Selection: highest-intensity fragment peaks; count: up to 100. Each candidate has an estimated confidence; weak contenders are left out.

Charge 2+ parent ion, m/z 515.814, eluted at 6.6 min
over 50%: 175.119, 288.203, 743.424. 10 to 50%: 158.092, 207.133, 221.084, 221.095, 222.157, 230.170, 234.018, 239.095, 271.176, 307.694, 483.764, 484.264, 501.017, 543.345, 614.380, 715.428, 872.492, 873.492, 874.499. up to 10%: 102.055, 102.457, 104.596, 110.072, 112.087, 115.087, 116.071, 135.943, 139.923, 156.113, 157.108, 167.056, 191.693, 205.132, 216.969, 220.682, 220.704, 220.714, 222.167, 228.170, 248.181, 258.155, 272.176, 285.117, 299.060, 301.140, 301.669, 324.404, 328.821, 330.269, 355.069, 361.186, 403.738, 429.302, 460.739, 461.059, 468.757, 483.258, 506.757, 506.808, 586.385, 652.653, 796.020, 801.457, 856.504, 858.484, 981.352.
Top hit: (+229.16)-KANAELR (confidence 25%); else K(+229.16)ANAELR (confidence 10%)
Observed mass: 1029.613 Da
Explained peaks for the leading candidate:
  175.119 y1
  288.203 y2
  301.669 y5 2+
  429.302 b2
  543.345 b3
  614.380 b4
  307.694 b4 2+
  743.424 b5
  856.504 b6
  157.108 y1-H2O
  158.092 y1-NH3
  271.176 y2-NH3
  330.269 a1
  586.385 a4
  715.428 a5
  506.808 precursor-H2O 2+
  102.055 Imm-E
  112.087 Imm-R-NH3
  230.170 tag ion

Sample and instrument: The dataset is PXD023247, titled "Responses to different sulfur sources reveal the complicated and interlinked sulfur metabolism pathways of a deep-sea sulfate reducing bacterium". The material is from Oceanidesulfovibrio marinus. The sample: run type: fraction series; strain: CS1; material: cells. Digestion enzyme: trypsin. Acquisition: HCD on Q Exactive Plus.